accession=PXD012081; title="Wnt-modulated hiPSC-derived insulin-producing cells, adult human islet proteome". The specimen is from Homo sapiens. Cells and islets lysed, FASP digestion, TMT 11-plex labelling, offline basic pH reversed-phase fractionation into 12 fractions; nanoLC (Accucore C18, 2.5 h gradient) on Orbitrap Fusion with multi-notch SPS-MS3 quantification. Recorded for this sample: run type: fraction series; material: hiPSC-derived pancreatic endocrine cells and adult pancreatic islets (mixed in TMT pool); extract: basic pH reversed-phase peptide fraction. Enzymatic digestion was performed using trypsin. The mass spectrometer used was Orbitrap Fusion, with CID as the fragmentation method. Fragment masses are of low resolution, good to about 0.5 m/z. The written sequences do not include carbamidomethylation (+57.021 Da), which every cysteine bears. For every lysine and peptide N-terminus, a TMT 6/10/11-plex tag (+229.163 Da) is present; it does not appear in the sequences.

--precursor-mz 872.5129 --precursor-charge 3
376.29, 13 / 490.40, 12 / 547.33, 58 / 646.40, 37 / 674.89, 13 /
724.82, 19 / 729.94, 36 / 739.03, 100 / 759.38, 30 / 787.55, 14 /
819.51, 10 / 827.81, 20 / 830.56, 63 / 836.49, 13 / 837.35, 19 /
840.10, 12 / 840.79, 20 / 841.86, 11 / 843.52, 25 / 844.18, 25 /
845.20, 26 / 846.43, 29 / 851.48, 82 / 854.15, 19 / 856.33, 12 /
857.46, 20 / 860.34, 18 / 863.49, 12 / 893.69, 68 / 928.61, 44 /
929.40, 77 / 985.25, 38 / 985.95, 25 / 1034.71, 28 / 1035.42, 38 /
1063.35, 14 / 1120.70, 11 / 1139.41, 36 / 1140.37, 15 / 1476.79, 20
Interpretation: KVSEESETQPLVALVGNK
Confidence in the match: 0.99
Other possibilities: nothing close
Mods: only the fixed ones; Precursor error: +0.7 ppm; Matched intensity: 56%; Bonds covered: 11 of 17; Protein match: Ras-related protein Rab-28 (RAB28, P51157); Organism: Homo sapiens; Neutral mass: 2614.517 Da; Stretches of unproven order: K1-E4, E5-T8
Fragment matches: {"y1": 376.29, "y2": 490.40, "y3": 547.33, "y4": 646.40, "y5": 759.38, "y6": 830.56, "y14++": 857.46, "b8++": 674.89, "b9": 1476.79, "b9++": 739.03, "b10++": 787.55, "b11++": 844.18, "b12++": 893.69, "b14++": 985.95, "b15++": 1035.42, "b17++": 1120.70, "b9-H2O++": 729.94, "b13++ or y7": 929.40}